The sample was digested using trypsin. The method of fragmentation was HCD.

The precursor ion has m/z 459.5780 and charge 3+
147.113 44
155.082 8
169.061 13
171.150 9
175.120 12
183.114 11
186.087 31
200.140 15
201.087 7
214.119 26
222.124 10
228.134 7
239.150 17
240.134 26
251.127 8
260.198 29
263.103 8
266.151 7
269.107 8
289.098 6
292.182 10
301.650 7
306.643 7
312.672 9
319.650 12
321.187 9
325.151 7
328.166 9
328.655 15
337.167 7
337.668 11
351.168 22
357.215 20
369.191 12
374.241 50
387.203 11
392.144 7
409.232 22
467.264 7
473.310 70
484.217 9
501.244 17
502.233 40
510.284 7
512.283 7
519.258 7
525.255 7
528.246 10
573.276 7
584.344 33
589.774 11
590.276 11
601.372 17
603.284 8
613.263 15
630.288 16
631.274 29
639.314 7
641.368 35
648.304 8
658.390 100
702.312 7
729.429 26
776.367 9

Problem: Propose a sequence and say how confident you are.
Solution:
1) QKFDEAGQVNLK (prob. 99%)

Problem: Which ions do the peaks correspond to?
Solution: y1 at 147.11, internal GQ at 186.09, internal QV-CO at 200.14, internal EA at 201.09, internal VN at 214.12, internal QV at 228.13, b2-H2O at 239.15, b2-NH3 at 240.13, b4-H2O^2 at 251.13, y2 at 260.20, internal FD at 263.10, y6-NH3^2 at 321.19, b6-H2O^2 at 351.17, y3-NH3 at 357.22, y3 at 374.24, b3-NH3 at 387.20, internal FDE at 392.14, y4 at 473.31, b4-H2O at 501.24, b4-NH3 at 502.23, b4 at 519.26, y5-NH3 at 584.34, y5 at 601.37, b5-H2O at 630.29, b5-NH3 at 631.27, y6-NH3 at 641.37, b5 at 648.30, y6 at 658.39, b6-NH3 at 702.31, y7 at 729.43, b7 at 776.37